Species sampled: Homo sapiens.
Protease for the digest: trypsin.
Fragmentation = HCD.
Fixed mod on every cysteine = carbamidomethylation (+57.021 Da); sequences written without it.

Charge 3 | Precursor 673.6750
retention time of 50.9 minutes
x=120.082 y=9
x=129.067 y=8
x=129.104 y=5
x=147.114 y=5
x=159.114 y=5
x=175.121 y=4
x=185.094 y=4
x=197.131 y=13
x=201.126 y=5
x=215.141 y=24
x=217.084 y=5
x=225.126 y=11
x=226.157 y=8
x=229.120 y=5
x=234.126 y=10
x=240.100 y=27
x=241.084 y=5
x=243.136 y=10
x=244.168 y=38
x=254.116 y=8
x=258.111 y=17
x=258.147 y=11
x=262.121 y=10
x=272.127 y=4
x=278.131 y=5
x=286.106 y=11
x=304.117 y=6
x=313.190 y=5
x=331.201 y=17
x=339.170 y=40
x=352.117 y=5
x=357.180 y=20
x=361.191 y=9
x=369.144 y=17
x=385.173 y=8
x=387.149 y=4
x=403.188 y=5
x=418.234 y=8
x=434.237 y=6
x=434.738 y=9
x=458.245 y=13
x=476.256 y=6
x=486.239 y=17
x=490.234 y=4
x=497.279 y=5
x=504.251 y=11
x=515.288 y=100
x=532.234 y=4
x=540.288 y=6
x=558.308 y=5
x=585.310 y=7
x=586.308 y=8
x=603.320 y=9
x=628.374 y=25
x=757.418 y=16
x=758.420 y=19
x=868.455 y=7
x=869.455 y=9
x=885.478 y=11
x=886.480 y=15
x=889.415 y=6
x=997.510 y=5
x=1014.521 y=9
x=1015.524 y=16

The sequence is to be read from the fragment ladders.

Charge 3+ and m/z 673.6750 put the neutral mass of the precursor at 2018.003 Da.

y series from the C-terminal end, starting value H2O + H+ (19.018):
y1 147.114: +128.096 = K
y2 244.168: +97.054 = P
y3 331.201: +87.033 = S
y4 418.234: +87.033 = S
y5 515.288: +97.054 = P
y6 628.374: +113.086 = L/I
y7 757.418: +129.044 = E
y8 885.478: +128.060 = Q
y9 1014.521: +129.043 = E
Last y ion to whole peptide (MH+): 1004.49 = a gap (residues unknown)

The b ions, taken from the N-terminus, build up from a proton (1.007):
b2 243.136: +242.129 = maybe E + L/I, or K + N; order not shown
b3 357.180: +114.044 = N
b4 504.251: +147.071 = F
b5 603.320: +99.069 = V

From b 603.320, y 1014.521 and the neutral mass: 402.18 = a gap (residues unknown)

So far the sequence reads <gap 242.129>NFV<gap 402.18>EQELPSSPK, with masses in place of the unread parts. L stands for leucine or isoleucine, which have the same mass.

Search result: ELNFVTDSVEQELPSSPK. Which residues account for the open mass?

Gap 242.129 -> EL (242.127)
Gap 402.18 -> TDSV (402.175)
Peptide mass: 2017.984 Da (calculated).

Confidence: very strong
Fragment annotation: y5 515.288, b3-H2O 339.170, y2 244.168, internal EQ-H2O 240.100, y6 628.374, a2 215.141, b3 357.180, internal EQ 258.111, b4-H2O 486.239, y3 331.201, y7 757.418, b4 504.251, b2-H2O 225.126, y5 2+ 258.147, internal TDS-H2O 286.106, y8 885.478, internal NF 262.121, internal NF-CO 234.126, b2 243.136, imm. F 120.082, b5 603.320, internal NFV 361.191, y9 1014.521, internal PSS-H2O 254.116, y4 418.234, y2-H2O 226.157, y8-NH3 868.455, b5-H2O 585.310, internal TDS 304.117, y8-H2O 2+ 434.237, a4 476.256, internal TD 217.084, y1 147.114, y5-H2O 497.279, internal VT 201.126, internal VE 229.120, internal VTDS 403.188, y1-H2O 129.104, y3-H2O 313.190, internal PSS 272.127, internal PS 185.094